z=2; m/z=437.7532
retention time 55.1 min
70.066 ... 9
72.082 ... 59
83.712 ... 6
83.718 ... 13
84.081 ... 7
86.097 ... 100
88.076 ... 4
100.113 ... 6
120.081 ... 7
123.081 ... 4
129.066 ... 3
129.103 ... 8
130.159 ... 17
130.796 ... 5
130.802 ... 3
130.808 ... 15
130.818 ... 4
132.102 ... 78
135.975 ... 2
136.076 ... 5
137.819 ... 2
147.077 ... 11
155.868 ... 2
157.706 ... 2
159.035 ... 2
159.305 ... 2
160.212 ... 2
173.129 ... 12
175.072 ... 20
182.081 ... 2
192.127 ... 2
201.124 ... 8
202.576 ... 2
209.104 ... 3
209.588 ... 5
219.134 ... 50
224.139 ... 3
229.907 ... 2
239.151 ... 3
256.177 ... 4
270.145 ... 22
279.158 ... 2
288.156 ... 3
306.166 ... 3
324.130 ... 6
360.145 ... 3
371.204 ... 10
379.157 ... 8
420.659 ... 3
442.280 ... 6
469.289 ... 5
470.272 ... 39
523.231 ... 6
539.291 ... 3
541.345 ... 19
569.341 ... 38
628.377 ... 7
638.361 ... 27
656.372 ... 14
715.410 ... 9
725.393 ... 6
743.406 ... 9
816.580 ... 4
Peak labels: 72.082 immonium V, 86.097 immonium L/I, 132.102 y1, 147.077 SS-CO internal, 175.072 SS internal, 201.124 y2-H2O, 219.134 y2, 239.151 b2-NH3, 256.177 b2, 288.156 y3-H2O, 306.166 y3, 371.204 b3, 442.280 a4, 470.272 b4, 541.345 a5, 569.341 b5, 628.377 a6, 638.361 b6-H2O, 656.372 b6, 715.410 a7, 725.393 b7-H2O, 743.406 b7
First choice: VRDVVSSL
Confidence: 99%
Modified residues: none
Molecular formula: C37H67N11O13
Monoisotopic mass: 873.4920 Da
Bond coverage: 6 of 7
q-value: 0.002
Protein: Suppressor of SWI4 1 homolog (PPAN, Q9NQ55)
Protein positions: 118-125
Taxon: Homo sapiens

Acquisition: The sample was sourced from Homo sapiens. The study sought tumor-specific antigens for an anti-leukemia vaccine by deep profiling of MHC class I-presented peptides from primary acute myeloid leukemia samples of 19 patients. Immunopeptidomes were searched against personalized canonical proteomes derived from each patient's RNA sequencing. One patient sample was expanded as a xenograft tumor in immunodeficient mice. Note that the peptides were measured with no protease digestion. Source instrument: Q Exactive HF.